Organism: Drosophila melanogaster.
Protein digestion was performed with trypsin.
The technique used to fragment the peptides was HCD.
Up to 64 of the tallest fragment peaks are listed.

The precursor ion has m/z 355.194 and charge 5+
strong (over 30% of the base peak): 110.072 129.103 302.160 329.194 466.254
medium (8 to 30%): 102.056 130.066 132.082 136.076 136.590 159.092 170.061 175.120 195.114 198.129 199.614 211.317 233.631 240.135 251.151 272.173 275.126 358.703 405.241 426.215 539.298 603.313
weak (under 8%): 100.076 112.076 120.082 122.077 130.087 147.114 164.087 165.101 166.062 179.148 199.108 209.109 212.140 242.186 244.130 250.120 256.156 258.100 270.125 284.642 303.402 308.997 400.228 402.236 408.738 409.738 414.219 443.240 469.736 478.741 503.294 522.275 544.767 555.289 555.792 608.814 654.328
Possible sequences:
  KQWLKDQELHHGPR, 99%
Mods: none; Order not shown by the fragments: K1-W3, Q7-E8
Interpreted peaks: [(102.056, "Imm-E"), (110.072, "Imm-H"), (136.590, "y(2)^2+"), (159.092, "Imm-W"), (165.101, "y(3)^2+"), (175.120, "y(1)"), (233.631, "y(4)^2+"), (240.135, "b(2)-NH3"), (242.186, "int. LK"), (244.130, "int. KD"), (251.151, "int. LH"), (272.173, "y(2)"), (275.126, "int. HH"), (302.160, "y(5)^2+"), (329.194, "y(3)"), (358.703, "y(6)^2+"), (400.228, "b(6)^2+"), (414.219, "y(7)-H2O^2+"), (426.215, "b(3)-NH3"), (443.240, "b(3)"), (466.254, "y(4)"), (478.741, "y(8)-NH3^2+"), (539.298, "b(4)-NH3"), (544.767, "y(9)^2+"), (603.313, "y(5)"), (608.814, "y(10)^2+")]